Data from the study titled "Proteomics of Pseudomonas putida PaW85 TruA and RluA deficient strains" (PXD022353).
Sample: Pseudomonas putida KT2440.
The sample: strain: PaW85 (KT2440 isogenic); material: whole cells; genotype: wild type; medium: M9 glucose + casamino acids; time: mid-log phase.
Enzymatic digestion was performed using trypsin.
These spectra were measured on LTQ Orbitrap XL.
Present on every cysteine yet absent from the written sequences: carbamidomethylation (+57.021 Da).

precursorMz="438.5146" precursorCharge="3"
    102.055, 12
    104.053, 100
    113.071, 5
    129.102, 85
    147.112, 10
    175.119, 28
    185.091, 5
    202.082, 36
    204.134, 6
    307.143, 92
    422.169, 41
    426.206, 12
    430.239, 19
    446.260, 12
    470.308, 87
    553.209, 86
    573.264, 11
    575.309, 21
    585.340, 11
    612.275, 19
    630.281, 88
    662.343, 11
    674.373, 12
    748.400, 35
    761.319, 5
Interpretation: ERTGEGMMDCK (99%)
Formula: C49H84N16O20S3 | Mass error: +0.7 ppm | Bond coverage: 6 of 10 | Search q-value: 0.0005 | Source protein: Elongation factor Ts (tsf, Q88MH9) | Position in protein: 14-24 | Taxon: Pseudomonas putida
Fragment annotation:
* 147.112 = y1+
* 307.143 = y2+
* 422.169 = y3+
* 553.209 = y4+
* 573.264 = b5+
* 630.281 = b6+
* 761.319 = b7+
* 129.102 = y1-H2O+
* 426.206 = b4-H2O+
* 612.275 = b6-H2O+
* 102.055 = a1+
* 104.053 = imm M